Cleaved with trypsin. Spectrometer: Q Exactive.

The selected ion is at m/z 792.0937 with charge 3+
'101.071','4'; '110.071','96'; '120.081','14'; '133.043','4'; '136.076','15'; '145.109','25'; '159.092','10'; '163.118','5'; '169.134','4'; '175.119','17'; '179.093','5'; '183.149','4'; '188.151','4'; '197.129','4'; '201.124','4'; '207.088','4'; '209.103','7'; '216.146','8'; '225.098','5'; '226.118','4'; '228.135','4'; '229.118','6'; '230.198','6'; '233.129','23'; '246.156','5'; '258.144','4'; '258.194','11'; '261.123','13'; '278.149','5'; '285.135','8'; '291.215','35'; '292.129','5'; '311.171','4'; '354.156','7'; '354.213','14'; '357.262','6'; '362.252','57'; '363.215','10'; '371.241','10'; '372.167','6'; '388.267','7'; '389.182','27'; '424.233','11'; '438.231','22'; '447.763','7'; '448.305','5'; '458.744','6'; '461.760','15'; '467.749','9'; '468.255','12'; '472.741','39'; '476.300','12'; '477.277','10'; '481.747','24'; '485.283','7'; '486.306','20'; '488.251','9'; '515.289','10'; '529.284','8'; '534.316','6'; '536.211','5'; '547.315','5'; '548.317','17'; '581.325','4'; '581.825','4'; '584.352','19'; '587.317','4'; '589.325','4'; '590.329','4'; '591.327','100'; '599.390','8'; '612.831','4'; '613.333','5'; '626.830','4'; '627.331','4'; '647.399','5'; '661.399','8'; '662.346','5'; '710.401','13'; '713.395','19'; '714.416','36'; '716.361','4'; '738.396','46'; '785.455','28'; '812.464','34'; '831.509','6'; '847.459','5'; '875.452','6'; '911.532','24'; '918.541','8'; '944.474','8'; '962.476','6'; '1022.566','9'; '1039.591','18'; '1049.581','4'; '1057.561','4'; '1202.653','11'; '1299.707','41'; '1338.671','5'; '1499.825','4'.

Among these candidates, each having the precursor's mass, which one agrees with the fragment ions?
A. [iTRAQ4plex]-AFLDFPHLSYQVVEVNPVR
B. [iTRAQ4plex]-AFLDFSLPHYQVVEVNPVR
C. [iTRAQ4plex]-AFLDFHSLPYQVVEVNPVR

Option C, [iTRAQ4plex]-AFLDFHSLPYQVVEVNPVR. b and y ions matched to peaks: 14 for A, 14 for B and 19 for C.

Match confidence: 0.99
Peak assignments:
m/z 101.071: immonium Q
m/z 110.071: immonium H
m/z 120.081: immonium F
m/z 136.076: immonium Y
m/z 145.109: cleaved tag
m/z 169.134: int. PV-28
m/z 175.119: y(1)
m/z 188.151: a(1)
m/z 197.129: int. PV
m/z 201.124: int. SL
m/z 207.088: int. HS-18
m/z 216.146: b(1)
m/z 225.098: int. HS
m/z 228.135: int. QV
m/z 229.118: int. LD
m/z 233.129: int. PY-28
m/z 261.123: int. PY
m/z 285.135: int. FH
m/z 292.129: int. YQ
m/z 311.171: int. VNP
m/z 354.156: int. FHS-18
m/z 354.213: y(3)-17
m/z 363.215: b(2)
m/z 371.241: y(3)
m/z 372.167: int. FHS
m/z 389.182: int. PYQ
m/z 438.231: b(6)^2
m/z 448.305: a(3)
m/z 468.255: y(4)-17
m/z 472.741: b(7)-18^2
m/z 476.300: b(3)
m/z 481.747: b(7)^2
m/z 485.283: y(4)
m/z 488.251: int. PYQV
m/z 529.284: b(8)-18^2
m/z 584.352: y(5)
m/z 587.317: int. PYQVV
m/z 591.327: b(4)
m/z 710.401: a(5)
m/z 713.395: y(6)
m/z 716.361: int. PYQVVE
m/z 738.396: b(5)
m/z 812.464: y(7)
m/z 847.459: a(6)
m/z 875.452: b(6)
m/z 911.532: y(8)
m/z 944.474: b(7)-18
m/z 1022.566: y(9)-17
m/z 1039.591: y(9)
m/z 1057.561: b(8)-18
m/z 1202.653: y(10)
m/z 1299.707: y(11)
m/z 1499.825: y(13)